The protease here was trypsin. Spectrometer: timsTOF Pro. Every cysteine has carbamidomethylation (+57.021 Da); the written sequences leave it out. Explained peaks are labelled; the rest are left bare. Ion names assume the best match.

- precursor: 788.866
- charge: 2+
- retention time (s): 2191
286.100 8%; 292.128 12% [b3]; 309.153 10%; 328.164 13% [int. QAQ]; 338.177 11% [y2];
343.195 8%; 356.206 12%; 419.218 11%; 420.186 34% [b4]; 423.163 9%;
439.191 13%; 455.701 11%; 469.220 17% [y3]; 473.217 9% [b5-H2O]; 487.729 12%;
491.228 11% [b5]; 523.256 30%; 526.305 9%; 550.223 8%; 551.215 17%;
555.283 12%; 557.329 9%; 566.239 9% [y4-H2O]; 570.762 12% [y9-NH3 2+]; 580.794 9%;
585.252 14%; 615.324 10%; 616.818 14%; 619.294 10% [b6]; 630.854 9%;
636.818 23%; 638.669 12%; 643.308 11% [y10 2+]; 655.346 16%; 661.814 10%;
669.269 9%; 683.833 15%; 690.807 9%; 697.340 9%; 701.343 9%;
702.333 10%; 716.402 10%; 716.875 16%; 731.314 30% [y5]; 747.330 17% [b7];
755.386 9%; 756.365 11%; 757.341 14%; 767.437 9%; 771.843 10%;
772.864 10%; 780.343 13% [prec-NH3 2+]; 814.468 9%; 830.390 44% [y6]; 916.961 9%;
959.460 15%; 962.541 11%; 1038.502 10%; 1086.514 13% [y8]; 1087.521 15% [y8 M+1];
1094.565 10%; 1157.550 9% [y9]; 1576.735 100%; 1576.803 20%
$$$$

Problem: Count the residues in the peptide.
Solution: It has 13 residues.

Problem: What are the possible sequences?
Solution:
* YGAQAQQVFDMYR (firm)

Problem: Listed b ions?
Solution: b3, b4, b5, b6 and b7.